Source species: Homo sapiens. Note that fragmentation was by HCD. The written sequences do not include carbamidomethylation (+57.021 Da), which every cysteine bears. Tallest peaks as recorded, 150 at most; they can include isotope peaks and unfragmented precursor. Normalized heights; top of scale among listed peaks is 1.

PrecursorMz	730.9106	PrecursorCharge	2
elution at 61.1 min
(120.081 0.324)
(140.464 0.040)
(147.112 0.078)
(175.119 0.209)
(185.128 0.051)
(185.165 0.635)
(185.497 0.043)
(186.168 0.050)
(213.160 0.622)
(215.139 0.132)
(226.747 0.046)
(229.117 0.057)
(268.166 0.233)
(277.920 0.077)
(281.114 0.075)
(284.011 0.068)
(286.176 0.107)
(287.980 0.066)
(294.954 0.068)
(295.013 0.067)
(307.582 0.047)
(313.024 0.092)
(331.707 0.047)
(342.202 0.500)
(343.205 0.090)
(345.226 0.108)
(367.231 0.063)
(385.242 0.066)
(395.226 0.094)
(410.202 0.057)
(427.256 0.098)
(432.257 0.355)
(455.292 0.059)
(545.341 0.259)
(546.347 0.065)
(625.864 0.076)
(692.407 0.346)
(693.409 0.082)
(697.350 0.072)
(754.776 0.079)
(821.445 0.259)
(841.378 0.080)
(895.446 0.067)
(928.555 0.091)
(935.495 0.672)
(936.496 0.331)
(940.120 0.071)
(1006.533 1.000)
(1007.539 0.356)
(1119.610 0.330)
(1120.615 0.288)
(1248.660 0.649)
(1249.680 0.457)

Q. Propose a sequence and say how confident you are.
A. LVELANEFISAVR - 99%

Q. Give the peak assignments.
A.
- imm F, 120.081
- y1, 175.119
- internal LA, 185.128
- a2, 185.165
- a2 M+1, 186.168
- b2, 213.160
- internal VE, 229.117
- b3, 342.202
- b3 M+1, 343.205
- y3, 345.226
- y4, 432.257
- y5, 545.341
- y5 M+1, 546.347
- y6, 692.407
- y6 M+1, 693.409
- y7, 821.445
- y8, 935.495
- y8 M+1, 936.496
- y9, 1006.533
- y9 M+1, 1007.539
- y10, 1119.610
- y10 M+1, 1120.615
- y11, 1248.660